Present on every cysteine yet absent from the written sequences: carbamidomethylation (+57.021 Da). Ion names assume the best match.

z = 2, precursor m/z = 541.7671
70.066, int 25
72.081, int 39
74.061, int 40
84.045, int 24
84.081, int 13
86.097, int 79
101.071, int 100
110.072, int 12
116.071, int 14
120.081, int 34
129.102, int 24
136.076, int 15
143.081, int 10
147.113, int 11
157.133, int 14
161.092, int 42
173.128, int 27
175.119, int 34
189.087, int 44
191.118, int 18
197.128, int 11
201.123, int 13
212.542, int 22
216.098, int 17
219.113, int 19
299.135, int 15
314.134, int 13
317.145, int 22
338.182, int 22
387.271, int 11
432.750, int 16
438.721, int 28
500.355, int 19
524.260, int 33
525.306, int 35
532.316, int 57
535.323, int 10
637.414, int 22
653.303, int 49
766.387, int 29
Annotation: Q immonium (101.071), L/I immonium (86.097), y4+ (653.303), b2+ (189.087), a2+ (161.092), a1+ (74.061), y1+ (175.119), y3+ (524.260), y5+ (766.387), y6-H2O++ (438.721), E-H2O immonium (84.045), b3+ (317.145), y2+ (338.182), int SQ (216.098), b3-H2O+ (299.135), Y immonium (136.076)
Top hit: TSQIEWYR
Estimated confidence: secure, 99%
Next best: none
PTMs: none | Chemical formula: C49H71N13O15 | Error: +0.4 ppm | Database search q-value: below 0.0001 | Protein match: Calcineurin-like phosphoesterase domain-containing protein (CNAG_04782, J9VXV9) | Residues: 519-526 | Species: Cryptococcus neoformans | Measured neutral mass: 1081.520 Da

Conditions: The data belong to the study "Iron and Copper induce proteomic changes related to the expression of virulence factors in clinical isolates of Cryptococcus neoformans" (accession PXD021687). Origin (species): Cryptococcus neoformans VNI. Recorded for this sample: strain: clinical isolate 2807 (VNI); material: cytoplasmic protein extract of yeast cells; medium: minimal medium. Protease for the digest: trypsin. The peptides were measured on Q Exactive HF.